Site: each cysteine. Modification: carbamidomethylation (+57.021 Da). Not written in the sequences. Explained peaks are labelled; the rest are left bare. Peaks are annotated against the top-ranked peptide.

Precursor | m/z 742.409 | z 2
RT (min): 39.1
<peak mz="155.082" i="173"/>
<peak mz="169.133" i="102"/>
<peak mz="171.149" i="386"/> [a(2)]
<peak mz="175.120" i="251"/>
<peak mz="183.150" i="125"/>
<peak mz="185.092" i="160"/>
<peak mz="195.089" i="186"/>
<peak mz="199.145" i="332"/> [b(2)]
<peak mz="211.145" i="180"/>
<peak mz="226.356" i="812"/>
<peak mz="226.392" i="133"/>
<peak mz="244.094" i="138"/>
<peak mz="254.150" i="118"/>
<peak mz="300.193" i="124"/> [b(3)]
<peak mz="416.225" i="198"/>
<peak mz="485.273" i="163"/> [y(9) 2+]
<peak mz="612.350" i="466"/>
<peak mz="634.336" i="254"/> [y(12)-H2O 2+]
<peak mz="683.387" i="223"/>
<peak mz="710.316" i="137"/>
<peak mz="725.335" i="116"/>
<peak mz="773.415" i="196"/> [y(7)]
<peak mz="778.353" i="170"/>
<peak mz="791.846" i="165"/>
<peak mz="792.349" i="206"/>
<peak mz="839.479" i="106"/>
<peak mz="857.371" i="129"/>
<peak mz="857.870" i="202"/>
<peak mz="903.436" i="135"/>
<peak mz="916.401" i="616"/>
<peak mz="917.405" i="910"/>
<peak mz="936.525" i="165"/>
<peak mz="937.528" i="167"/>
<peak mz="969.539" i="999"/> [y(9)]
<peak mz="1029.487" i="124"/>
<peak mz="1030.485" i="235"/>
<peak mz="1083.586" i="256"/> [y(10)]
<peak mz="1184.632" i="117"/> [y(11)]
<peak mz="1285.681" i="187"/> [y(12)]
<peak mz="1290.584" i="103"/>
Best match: VVTTNPVNNDGILK, probability 0.90
Modifications: none
Chemical formula: C64H110N18O22
Monoisotopic mass: 1482.8042 Da
Backbone bonds with an ion: 5 of 13
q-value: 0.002
Termini: one end was not made by the enzyme
Order not shown by the fragments: P6-V7, N8-K14

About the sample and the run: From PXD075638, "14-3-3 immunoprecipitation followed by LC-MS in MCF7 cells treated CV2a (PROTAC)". Derived from Homo sapiens. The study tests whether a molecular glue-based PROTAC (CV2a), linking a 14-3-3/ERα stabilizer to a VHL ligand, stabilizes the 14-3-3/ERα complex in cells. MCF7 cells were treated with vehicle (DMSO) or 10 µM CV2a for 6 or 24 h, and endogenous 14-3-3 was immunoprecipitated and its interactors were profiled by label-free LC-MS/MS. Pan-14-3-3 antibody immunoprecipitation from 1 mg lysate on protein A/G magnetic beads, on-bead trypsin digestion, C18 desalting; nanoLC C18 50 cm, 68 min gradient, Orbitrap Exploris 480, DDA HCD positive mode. The digest was prepared with trypsin. Fragment spectra were generated by HCD and measured on Orbitrap Exploris 480.